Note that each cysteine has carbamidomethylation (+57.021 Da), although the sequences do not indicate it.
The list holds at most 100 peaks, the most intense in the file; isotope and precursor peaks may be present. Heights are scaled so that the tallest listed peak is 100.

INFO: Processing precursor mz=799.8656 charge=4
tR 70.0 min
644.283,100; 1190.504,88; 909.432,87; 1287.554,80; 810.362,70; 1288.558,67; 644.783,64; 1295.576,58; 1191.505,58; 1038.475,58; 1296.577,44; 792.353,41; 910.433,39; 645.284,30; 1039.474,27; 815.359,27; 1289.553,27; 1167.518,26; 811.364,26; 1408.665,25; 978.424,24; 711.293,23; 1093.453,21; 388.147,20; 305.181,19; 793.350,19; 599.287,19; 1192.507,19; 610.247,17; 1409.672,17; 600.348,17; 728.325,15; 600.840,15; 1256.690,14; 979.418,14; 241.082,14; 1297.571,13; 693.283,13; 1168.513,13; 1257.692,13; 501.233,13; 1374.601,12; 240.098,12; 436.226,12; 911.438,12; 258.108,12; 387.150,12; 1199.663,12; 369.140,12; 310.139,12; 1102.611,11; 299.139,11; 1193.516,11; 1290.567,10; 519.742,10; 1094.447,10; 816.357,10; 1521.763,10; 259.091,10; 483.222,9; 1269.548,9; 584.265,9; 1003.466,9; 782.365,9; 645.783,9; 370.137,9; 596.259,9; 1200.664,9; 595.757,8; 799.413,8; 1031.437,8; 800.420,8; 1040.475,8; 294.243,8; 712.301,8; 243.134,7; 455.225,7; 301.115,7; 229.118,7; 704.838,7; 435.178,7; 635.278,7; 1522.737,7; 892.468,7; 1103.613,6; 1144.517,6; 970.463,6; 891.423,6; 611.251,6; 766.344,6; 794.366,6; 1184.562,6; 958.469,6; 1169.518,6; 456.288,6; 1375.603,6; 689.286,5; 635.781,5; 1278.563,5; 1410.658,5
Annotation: 305.181 (y3 +TGK) | 436.226 (y4 +M) | 599.287 (y5 +Y) | 728.325 (y6 +E) | 815.359 (y7 +S) | 978.424 (y8 +Y) | 1093.453 (y9 +D) | 1190.504 (y10 +P) | 595.757 (y10++) | 1287.554 (y11 +P) | 644.283 (y11++) | 1374.601 (y12 +S) | 229.118 (b2 +DI) | 610.247 (b5 +DHE) | 711.293 (b6 +T) | 810.362 (b7 +V) | 909.432 (b8 +V) | 455.225 (b8++) | 1038.475 (b9 +E) | 519.742 (b9++) | 1167.518 (b10 +E) | 584.265 (b10++) | 1295.576 (b11 +Q) | 1408.665 (b12 +I) | 704.838 (b12++) | 1521.763 (b13 +I) | 1003.466 (b18++) | 1269.548 (y11-H2O) | 635.278 (y11-H2O++) | 693.283 (b6-H2O) | 792.353 (b7-H2O) | 891.423 (b8-H2O) | 1278.563 (b11-NH3) | 782.365 (a7) | 240.098 (int. EQ-H2O) | 241.082 (int. EE-H2O) | 258.108 (int. EQ) | 259.091 (int. EE) | 301.115 (int. GEN) | 310.139 (int. PPD) | 369.140 (int. EEQ-H2O) | 387.150 (int. EEQ) | 388.147 (int. GENS) | 596.259 (y10++ 13C) | 611.251 (b5 13C) | 635.781 (y11-H2O++ 13C) | 644.783 (y11++ 13C) | 645.284 (y11++ 13C2) | 645.783 (y11++ 13C3) | 712.301 (b6 13C) | 793.350 (b7-H2O 13C) | 811.364 (b7 13C) | 816.357 (y7 13C) | 910.433 (b8 13C) | 911.438 (b8 13C2) | 1039.474 (b9 13C) | 1040.475 (b9 13C2) | 1094.447 (y9 13C) | 1168.513 (b10 13C) | 1169.518 (b10 13C2) | 1191.505 (y10 13C) | 1192.507 (y10 13C2) | 1193.516 (y10 13C3) | 1288.558 (y11 13C) | 1289.553 (y11 13C2) | 1290.567 (y11 13C3) | 1296.577 (b11 13C) | 1297.571 (b11 13C2) | 1375.603 (y12 13C) | 1409.672 (b12 13C)
Proposed sequence: DIDHETVVEEQIIGENSPPDYSEYMTGK as its M+1 isotope (0.90)
Modified residues: none
Elemental formula: C137H207N33O53S
Theoretical neutral mass: 3194.4238 Da
Share of listed intensity explained: 86%
Source protein: Transcriptional repressor protein YY1 (YY1, P25490)
Species: Homo sapiens
Neutral mass: 3195.433 Da (M+1 peak)

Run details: The sample was prepared from Homo sapiens. Sample details: strain: U2OS; treatment: untreated; time: 0 h; extract: His10-SUMO-2 conjugate purification (denaturing). Digestion enzyme: trypsin. The fragments were produced by HCD.